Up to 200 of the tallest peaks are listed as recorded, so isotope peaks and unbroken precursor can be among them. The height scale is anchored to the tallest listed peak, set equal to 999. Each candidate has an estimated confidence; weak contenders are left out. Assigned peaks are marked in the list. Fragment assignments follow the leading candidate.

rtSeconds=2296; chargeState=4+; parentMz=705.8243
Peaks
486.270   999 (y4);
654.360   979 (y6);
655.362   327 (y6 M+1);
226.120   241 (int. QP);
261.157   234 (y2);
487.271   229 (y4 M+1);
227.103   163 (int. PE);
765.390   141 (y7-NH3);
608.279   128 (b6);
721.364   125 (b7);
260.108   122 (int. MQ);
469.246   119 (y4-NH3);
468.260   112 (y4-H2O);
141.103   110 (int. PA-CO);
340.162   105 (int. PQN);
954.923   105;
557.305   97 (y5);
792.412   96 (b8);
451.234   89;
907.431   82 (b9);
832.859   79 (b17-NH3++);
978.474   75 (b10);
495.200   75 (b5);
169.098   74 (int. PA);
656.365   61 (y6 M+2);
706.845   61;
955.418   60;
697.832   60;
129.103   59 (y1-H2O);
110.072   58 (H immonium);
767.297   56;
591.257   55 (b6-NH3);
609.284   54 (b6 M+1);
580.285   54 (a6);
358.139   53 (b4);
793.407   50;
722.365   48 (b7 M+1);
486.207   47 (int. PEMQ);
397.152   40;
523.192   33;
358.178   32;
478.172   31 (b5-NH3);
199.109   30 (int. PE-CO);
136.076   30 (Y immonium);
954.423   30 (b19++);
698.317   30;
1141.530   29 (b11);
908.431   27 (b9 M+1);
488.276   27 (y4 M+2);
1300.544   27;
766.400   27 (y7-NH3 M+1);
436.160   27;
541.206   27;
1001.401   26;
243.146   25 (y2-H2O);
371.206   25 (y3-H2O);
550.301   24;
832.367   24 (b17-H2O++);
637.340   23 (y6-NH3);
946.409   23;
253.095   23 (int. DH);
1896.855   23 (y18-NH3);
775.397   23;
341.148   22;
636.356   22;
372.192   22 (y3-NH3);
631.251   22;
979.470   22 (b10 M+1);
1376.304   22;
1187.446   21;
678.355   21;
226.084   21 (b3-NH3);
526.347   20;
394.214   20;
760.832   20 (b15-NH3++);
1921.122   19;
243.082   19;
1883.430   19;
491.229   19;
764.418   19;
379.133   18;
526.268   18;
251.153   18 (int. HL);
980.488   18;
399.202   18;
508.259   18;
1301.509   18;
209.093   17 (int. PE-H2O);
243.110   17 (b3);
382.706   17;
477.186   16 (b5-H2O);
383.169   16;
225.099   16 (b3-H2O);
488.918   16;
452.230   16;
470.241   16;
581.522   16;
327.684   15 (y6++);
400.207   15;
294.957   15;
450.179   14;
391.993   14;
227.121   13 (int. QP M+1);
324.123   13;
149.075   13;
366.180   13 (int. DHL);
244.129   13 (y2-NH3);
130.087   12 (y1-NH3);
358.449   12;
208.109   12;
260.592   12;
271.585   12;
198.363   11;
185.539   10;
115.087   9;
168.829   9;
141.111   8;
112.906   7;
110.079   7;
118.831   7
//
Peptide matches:
* NGADHLLADAYSGHDGSPEMQPAPQNK (0.99)
Chemical formula: C118H178N36O43S; Theoretical neutral mass: 2819.2569 Da; Precursor mass error: +4.0 ppm; Share of listed intensity explained: 80%; Backbone bonds with an ion: 14 of 26; Protein match: NMDA receptor synaptonuclear signaling and neuronal migration factor (NSMF, Q6X4W1); Location: 42-68; Taxon: Homo sapiens; Measured neutral mass: 2819.268 Da; Residues the ladder does not order: N1-A3, S12-E19, M20-Q21, P24-Q25, N26-K27

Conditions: Species: Homo sapiens. The peptides result from digestion with trypsin. Spectra were acquired by HCD fragmentation.